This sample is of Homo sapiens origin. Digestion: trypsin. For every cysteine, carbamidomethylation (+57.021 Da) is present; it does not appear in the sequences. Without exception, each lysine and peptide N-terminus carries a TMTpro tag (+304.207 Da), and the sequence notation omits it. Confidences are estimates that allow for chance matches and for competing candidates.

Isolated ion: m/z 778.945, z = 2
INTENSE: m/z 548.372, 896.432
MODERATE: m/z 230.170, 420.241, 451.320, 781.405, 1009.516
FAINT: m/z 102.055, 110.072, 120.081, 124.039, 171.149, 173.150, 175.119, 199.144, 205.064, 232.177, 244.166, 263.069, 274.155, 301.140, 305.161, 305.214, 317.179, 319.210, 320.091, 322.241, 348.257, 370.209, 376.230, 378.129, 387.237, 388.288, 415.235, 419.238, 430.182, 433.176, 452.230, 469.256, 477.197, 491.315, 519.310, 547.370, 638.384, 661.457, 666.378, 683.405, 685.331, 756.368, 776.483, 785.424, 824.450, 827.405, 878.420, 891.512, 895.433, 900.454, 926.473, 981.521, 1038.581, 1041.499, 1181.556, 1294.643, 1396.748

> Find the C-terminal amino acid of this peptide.
K (lysine).

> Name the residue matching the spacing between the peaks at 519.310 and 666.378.
The difference is 147.068, which corresponds to phenylalanine (F), residue mass 147.068.

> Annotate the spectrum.
m/z 451.320: y1
m/z 548.372: y2
m/z 661.457: y3
m/z 776.483: y4
m/z 891.512: y5
m/z 1038.581: y6
m/z 420.241: b1
m/z 519.310: b2
m/z 666.378: b3
m/z 781.405: b4
m/z 896.432: b5
m/z 1009.516: b6
m/z 878.420: b5-H2O
m/z 491.315: a2
m/z 638.384: a3
m/z 981.521: a6
m/z 378.129: internal-FDD
m/z 477.197: internal-VFDD
m/z 120.081: imm F
m/z 305.214: intact tag

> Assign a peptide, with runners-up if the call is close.
DVFDDIPK (confidence 99%)

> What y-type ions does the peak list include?
y1, y2, y3, y4, y5 and y6.

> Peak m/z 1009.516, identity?
The ion b6 gives the peak at m/z 1009.516; it corresponds to the first 6 residues (DVFDDI), charge 1+.

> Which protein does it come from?
Microtubule-associated protein 2 (MAP2, P11137), residues 296 to 303.